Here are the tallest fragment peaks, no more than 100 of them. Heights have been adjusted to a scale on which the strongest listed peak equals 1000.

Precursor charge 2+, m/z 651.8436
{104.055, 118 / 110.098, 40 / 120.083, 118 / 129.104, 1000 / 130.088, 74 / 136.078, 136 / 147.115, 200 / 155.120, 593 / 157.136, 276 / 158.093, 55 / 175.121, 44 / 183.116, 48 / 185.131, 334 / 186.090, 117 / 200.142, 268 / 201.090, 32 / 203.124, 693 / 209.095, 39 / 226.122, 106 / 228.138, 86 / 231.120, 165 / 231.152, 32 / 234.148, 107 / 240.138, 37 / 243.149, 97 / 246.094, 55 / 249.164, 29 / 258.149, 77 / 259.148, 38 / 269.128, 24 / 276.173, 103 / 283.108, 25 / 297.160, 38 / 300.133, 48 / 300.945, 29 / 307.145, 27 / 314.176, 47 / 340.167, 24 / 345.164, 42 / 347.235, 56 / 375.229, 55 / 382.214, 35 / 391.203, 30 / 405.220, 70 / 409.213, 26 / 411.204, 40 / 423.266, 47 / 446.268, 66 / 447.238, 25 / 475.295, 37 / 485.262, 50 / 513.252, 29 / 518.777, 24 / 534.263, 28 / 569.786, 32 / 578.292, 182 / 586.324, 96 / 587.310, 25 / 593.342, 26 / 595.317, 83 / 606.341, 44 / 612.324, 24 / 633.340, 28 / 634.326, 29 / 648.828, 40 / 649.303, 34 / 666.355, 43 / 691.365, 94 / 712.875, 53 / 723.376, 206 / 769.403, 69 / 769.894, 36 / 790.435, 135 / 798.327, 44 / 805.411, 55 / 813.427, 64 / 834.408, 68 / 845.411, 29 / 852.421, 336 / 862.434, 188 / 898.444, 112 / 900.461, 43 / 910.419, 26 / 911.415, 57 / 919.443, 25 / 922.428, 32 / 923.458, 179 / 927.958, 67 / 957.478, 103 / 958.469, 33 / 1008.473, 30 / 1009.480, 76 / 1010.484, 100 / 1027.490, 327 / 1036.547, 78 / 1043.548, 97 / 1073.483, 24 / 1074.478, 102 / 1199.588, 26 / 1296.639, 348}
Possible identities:
- MKD(-h2o)GVVIMNASR 40%
Ions assigned:
- 104.055: Imm-M
- 158.093: y1-NH3
- 175.121: y1
- 447.238: y4
- 485.262: a5
- 513.252: b5
- 586.324: y11++
- 612.324: b6
- 691.365: y6
- 790.435: y7
- 1043.548: y10

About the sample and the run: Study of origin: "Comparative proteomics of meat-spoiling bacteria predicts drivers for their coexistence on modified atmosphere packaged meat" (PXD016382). Sample details: material: bacterial cells; medium: meat simulation medium; time: exponential growth phase. The digesting enzyme was trypsin. Instrument: Q Exactive HF-X; fragmentation: HCD.